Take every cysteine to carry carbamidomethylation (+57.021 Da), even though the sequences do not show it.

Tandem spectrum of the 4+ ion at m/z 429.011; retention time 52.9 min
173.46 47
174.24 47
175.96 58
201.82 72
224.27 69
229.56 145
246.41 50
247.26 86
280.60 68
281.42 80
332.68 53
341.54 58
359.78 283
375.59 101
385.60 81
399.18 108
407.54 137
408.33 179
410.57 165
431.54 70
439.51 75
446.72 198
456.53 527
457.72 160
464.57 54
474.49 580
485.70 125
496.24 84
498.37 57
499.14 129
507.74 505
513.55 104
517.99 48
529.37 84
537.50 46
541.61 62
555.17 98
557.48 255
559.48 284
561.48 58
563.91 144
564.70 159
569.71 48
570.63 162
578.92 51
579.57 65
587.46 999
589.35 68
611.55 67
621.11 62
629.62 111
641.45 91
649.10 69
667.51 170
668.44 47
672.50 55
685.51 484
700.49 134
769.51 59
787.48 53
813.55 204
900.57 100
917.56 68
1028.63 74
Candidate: MRSVLISLKQTPLAR, 0.99
Chemical formula: C75H137N23O20S; Calculated monoisotopic mass: 1712.0131 Da; Bond coverage: 9 of 14; Protein match: Clathrin light chain (CLTB, A0A6J0TED3); Residues: 215-229; Organism: Pogona vitticeps; Observed mass: 1712.015 Da; Order not shown by the fragments: M1-V4, P12-L13, A14-R15
Peak labels: {"587.46": "b5", "474.49": "b4", "456.53": "y4", "507.74": "y9(2+)", "685.51": "y6", "559.48": "a5", "557.48": "y5", "813.55": "y7", "667.51": "y6-H2O", "457.72": "y4 13C", "563.91": "y10(2+)", "407.54": "y7(2+)", "700.49": "b6", "629.62": "b11(2+)", "900.57": "b8", "555.17": "y10-H2O(2+)", "1028.63": "b9", "611.55": "y11-H2O(2+)", "769.51": "b7-H2O", "498.37": "y9-H2O(2+)", "672.50": "a6", "787.48": "b7", "578.92": "b10(2+)", "246.41": "y2"}

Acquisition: Material from Pogona vitticeps was analysed. Digest: trypsin. The instrument used was Orbitrap Fusion Lumos. MS2 resolution: low (0.5 m/z tolerance).